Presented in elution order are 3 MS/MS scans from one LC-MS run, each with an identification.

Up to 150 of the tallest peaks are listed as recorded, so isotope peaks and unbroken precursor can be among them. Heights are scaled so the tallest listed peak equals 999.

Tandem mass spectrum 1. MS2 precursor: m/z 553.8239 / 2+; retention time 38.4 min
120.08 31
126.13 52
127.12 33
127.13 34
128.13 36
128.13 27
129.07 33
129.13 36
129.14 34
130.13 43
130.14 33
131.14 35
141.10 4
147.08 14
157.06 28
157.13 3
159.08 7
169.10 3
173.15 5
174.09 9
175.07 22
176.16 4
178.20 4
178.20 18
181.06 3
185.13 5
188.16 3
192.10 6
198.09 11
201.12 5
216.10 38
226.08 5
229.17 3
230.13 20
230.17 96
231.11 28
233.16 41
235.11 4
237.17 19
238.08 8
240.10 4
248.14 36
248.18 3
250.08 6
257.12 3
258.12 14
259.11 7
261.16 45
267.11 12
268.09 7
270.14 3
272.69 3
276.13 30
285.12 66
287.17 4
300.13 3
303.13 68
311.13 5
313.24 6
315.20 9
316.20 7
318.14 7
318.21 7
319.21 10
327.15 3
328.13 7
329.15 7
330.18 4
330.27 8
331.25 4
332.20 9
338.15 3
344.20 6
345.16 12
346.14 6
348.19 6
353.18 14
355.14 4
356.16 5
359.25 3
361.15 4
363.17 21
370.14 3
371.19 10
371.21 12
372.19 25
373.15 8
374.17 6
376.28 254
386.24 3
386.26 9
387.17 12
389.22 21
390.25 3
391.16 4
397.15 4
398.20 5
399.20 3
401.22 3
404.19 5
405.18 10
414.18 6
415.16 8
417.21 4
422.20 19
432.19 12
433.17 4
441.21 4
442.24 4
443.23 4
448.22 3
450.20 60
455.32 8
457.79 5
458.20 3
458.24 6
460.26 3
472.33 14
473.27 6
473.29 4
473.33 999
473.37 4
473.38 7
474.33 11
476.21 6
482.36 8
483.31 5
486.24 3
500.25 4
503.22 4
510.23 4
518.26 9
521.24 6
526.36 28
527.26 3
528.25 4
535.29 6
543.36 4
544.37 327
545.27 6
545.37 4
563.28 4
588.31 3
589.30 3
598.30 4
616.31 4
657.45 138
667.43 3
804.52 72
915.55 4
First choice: SSQFLAPK(tmt) (prob. 0.99)
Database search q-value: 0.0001
Annotation: 120.08: imm F; 126.13: reporter; 127.12: reporter; 127.13: reporter; 128.13: reporter; 128.13: reporter; 129.13: reporter; 129.14: reporter; 130.13: reporter; 130.14: reporter; 131.14: reporter; 141.10: int(AP-CO); 147.08: a2+; 157.06: b2-H2O+; 157.13: int(LA-CO); 169.10: int(AP); 175.07: b2+; 185.13: int(LA); 198.09: int(SQ-H2O); 216.10: int(SQ); 230.17: whole tag; 233.16: int(FL-CO); 248.14: int(QF-CO); 261.16: int(FL); 276.13: int(QF); 285.12: b3-H2O+; 303.13: b3+; 332.20: int(FLA); 345.16: int(SQF-H2O); 359.25: y1-NH3+; 363.17: int(SQF); 376.28: y1+; 389.22: int(QFL); 422.20: a4+; 432.19: b4-H2O+; 433.17: b4-NH3+; 450.20: b4+; 455.32: y2-H2O+; 460.26: int(QFLA); 473.33: y2+; 474.33: y2+ isotope; 526.36: y3-H2O+; 535.29: a5+; 544.37: y3+; 545.27: b5-H2O+; 545.37: y3+ isotope; 563.28: b5+; 616.31: b6-H2O+; 657.45: y4+; 804.52: y5+; 915.55: y6-NH3+

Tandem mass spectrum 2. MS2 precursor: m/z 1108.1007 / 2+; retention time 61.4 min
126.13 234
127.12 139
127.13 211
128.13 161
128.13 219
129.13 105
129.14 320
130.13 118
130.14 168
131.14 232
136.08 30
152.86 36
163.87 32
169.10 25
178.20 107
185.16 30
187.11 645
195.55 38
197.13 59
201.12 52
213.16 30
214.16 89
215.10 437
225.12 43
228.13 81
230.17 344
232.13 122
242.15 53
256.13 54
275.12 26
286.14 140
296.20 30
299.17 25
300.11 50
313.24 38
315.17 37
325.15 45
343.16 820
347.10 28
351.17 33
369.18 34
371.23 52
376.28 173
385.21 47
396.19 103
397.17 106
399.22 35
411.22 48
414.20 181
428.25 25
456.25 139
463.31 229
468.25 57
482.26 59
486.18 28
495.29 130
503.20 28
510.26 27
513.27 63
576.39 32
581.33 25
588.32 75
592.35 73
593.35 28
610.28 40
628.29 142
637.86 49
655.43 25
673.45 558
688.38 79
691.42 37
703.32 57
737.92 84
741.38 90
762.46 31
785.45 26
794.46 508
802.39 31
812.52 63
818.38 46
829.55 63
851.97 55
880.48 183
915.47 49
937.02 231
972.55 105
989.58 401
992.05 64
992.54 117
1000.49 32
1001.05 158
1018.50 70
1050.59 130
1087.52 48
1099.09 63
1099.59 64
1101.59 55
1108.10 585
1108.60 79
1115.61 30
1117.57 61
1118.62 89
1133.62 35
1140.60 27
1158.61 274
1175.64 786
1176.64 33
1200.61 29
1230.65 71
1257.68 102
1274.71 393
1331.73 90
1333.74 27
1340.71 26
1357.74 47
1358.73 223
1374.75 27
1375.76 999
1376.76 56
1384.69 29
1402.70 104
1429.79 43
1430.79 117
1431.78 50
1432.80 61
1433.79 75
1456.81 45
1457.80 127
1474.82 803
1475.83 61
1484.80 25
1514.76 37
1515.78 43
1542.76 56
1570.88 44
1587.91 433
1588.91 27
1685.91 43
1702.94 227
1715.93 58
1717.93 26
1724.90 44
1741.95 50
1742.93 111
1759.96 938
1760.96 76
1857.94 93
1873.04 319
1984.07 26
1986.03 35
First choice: DVQIGDIVTVGEC(cam)RPLSK(tmt) (prob. 0.99)
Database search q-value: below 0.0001
Annotation: 126.13: reporter; 127.12: reporter; 127.13: reporter; 128.13: reporter; 128.13: reporter; 129.13: reporter; 129.14: reporter; 130.13: reporter; 130.14: reporter; 131.14: reporter; 185.16: int(IV-CO); 187.11: a2+; 201.12: int(VT); 213.16: int(IV); 214.16: int(QI-CO); 215.10: b2+; 228.13: int(VQ); 230.17: whole tag; 242.15: int(QI); 286.14: int(IGD); 299.17: int(QIG); 315.17: a3+; 325.15: b3-H2O+; 343.16: b3+; 347.10: int(GEC(cam)); 376.28: y1+; 385.21: int(GDIV); 399.22: int(IGDI); 414.20: int(QIGD); 428.25: a4+; 456.25: b4+; 463.31: y2+; 503.20: int(GEC(cam)R); 513.27: b5+; 576.39: y3+; 610.28: b6-H2O+; 628.29: b6+; 637.86: y9++; 655.43: y4-H2O+; 673.45: y4+; 688.38: y10++; 737.92: y11++; 741.38: b7+; 785.45: y12-H2O++; 794.46: y12++; 812.52: y5-NH3+; 829.55: y5+; 851.97: y13++; 880.48: y14++; 937.02: y15++; 972.55: y6-NH3+; 989.58: y6+; 992.05: y16-H2O++; 992.54: y16-NH3++; 1001.05: y16++; 1050.59: y17++; 1099.09: p-H2O++; 1101.59: y7-NH3+; 1108.10: p++; 1108.60: p++ isotope; 1118.62: y7+; 1158.61: y8-NH3+; 1175.64: y8+; 1176.64: y8+ isotope; 1257.68: y9-NH3+; 1274.71: y9+; 1357.74: y10-H2O+; 1358.73: y10-NH3+; 1375.76: y10+; 1376.76: y10+ isotope; 1456.81: y11-H2O+; 1457.80: y11-NH3+; 1474.82: y11+; 1475.83: y11+ isotope; 1514.76: a14+; 1515.78: a14+ isotope; 1542.76: b14+; 1570.88: y12-NH3+; 1587.91: y12+; 1588.91: y12+ isotope; 1685.91: y13-NH3+; 1702.94: y13+; 1741.95: y14-H2O+; 1742.93: y14-NH3+; 1759.96: y14+; 1760.96: y14+ isotope; 1873.04: y15+; 1984.07: y16-NH3+

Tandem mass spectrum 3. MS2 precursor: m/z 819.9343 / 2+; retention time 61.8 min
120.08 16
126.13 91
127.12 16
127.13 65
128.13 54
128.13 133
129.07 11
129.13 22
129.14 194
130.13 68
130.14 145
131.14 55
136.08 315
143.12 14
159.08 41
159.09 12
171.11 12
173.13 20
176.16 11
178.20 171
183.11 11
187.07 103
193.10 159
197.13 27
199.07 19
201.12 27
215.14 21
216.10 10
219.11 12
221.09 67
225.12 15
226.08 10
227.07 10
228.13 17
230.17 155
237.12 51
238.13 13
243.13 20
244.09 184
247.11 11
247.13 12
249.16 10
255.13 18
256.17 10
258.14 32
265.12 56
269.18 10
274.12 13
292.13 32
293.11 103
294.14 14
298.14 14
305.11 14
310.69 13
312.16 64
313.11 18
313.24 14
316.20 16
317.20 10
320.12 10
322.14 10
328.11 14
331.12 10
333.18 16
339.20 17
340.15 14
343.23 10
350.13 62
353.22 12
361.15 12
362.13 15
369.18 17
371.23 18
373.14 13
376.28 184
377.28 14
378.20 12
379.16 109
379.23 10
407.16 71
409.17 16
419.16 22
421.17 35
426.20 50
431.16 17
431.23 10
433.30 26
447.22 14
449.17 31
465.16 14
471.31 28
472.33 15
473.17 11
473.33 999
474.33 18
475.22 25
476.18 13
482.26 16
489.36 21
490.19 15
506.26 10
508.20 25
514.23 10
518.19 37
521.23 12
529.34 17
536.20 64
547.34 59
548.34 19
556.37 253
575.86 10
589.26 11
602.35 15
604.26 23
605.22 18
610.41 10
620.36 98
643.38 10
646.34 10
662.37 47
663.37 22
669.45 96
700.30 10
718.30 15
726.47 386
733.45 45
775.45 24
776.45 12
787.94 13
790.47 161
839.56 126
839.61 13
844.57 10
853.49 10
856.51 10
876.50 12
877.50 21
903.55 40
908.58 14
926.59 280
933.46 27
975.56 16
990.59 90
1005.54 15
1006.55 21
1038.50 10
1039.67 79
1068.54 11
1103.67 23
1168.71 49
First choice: DAGYEISLGLM(ox)PK(tmt) (prob. 0.99)
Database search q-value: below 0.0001
Annotation: 126.13: reporter; 127.12: reporter; 127.13: reporter; 128.13: reporter; 128.13: reporter; 129.07: int(AG); 129.13: reporter; 129.14: reporter; 130.13: reporter; 130.14: reporter; 131.14: reporter; 136.08: imm Y; 143.12: int(LG-CO); 159.08: a2+; 171.11: int(LG); 173.13: int(IS-CO); 183.11: int(IS-H2O); 187.07: b2+; 193.10: int(GY-CO); 201.12: int(IS); 215.14: int(EI-CO); 216.10: a3+; 221.09: int(GY); 225.12: int(EI-H2O); 226.08: b3-H2O+; 230.17: whole tag; 243.13: int(EI); 244.09: b3+; 258.14: int(SLG); 265.12: int(YE-CO); 292.13: int(AGY); 293.11: int(YE); 350.13: int(GYE); 371.23: int(ISLG); 376.28: y1+; 377.28: y1+ isotope; 379.16: a4+; 407.16: b4+; 421.17: int(AGYE); 431.23: int(LGLM(ox)); 473.33: y2+; 474.33: y2+ isotope; 508.20: a5+; 518.19: b5-H2O+; 536.20: b5+; 556.37: y3-CH4SO+; 602.35: y3-H2O+; 620.36: y3+; 669.45: y4-CH4SO+; 718.30: b7-H2O+; 726.47: y5-CH4SO+; 733.45: y4+; 787.94: p-CH4SO++; 790.47: y5+; 839.56: y6-CH4SO+; 903.55: y6+; 926.59: y7-CH4SO+; 990.59: y7+; 1039.67: y8-CH4SO+; 1103.67: y8+; 1168.71: y9-CH4SO+

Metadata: Organism of origin: Mus musculus. Experimental condition: run type: fraction series; material: liver; genotype: Hlcs floxed; time: 24 h fasted; tmt mix: eGFP-injected control and iCre-injected Hlcs liver knockout; fraction: 15. Proteolysis was carried out with trypsin. Acquired on Orbitrap Fusion Lumos with HCD.